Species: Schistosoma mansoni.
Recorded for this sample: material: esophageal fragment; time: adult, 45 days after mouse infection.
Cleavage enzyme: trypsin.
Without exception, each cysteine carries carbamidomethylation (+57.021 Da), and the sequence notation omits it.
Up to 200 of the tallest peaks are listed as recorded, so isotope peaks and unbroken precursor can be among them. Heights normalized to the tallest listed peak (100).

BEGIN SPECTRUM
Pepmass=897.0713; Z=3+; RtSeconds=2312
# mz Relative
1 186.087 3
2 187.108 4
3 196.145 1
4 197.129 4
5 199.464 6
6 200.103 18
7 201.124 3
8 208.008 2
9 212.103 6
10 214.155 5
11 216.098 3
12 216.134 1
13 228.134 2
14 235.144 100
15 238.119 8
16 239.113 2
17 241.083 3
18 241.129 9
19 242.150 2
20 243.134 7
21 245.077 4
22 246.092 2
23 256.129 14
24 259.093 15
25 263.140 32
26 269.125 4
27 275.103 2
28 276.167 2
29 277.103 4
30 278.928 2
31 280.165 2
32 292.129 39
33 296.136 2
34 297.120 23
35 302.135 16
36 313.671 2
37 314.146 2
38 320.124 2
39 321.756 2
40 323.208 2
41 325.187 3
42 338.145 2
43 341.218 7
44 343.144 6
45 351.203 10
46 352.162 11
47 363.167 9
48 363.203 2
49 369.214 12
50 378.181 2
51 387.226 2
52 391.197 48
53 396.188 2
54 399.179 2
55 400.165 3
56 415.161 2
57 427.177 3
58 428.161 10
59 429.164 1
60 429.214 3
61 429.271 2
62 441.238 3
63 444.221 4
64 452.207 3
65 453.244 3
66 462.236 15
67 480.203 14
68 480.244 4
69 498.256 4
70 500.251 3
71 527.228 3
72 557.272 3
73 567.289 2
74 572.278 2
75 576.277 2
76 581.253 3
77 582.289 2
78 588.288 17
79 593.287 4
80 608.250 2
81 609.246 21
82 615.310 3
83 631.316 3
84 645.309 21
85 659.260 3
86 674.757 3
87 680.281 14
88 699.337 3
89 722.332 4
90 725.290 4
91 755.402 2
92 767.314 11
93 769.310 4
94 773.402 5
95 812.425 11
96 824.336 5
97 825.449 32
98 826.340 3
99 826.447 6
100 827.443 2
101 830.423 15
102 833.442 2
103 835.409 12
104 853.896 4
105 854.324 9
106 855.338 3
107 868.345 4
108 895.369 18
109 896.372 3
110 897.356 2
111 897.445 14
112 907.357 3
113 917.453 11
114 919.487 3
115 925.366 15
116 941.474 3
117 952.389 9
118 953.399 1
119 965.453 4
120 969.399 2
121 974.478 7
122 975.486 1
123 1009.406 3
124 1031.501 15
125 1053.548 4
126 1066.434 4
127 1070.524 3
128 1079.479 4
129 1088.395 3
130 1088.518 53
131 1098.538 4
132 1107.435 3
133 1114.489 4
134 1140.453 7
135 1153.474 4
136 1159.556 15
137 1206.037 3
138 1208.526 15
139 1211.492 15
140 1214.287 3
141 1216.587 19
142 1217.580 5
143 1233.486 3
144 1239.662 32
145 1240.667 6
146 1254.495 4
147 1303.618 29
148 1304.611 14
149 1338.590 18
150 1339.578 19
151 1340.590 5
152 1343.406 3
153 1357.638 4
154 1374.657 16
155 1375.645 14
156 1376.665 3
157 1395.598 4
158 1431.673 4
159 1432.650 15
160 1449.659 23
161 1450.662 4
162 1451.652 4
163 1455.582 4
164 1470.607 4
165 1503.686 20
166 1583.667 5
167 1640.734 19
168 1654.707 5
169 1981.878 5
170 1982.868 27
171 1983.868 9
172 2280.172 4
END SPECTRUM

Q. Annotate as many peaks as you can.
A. 277.10 is y2, 588.29 is y5, 645.31 is y6, 773.40 is y7, 830.42 is y8, 917.45 is y9, 974.48 is y10, 1031.50 is y11, 1088.52 is y12, 1159.56 is y13, 1216.59 is y14, 1303.62 is y15, 1374.66 is y16, 1503.69 is y17, 1640.73 is y18, 1982.87 is y22, 1114.49 is y25 2+, 263.14 is b2, 391.20 is b3, 462.24 is b4, 576.28 is b6, 259.09 is y2-H2O, 755.40 is y7-H2O, 812.43 is y8-H2O, 1070.52 is y12-H2O, 1357.64 is y16-NH3, 444.22 is b4-H2O, 1583.67 is b17-H2O, 235.14 is a2, 363.20 is a3, 186.09 is internal AGG, 200.10 is internal QA, 212.10 is internal PGG, 216.10 is internal ASG, 238.12 is internal GPT-H2O, 243.13 is internal IE, 246.09 is internal GGM, 256.13 is internal GPT, 292.13 is internal YQ, 314.15 is internal QAGG, 338.15 is internal HEA, 343.14 is internal GGMP, 363.17 is internal YQA, 369.21 is internal GPTI, 480.20 is internal PGGMH, 609.25 is internal PGGMHE, 975.49 is y10 13C, 1217.58 is y14 13C, 1304.61 is y15 13C, 1983.87 is y22 13C

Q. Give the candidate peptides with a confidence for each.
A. VYQAGGMPGGMHEASGAGGGSGKGPTIEE
Estimated confidence: near certain

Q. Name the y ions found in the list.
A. y2, y5, y6, y7, y8, y9, y10, y11, y12, y13, y14, y15, y16, y17, y18, y22 and y25.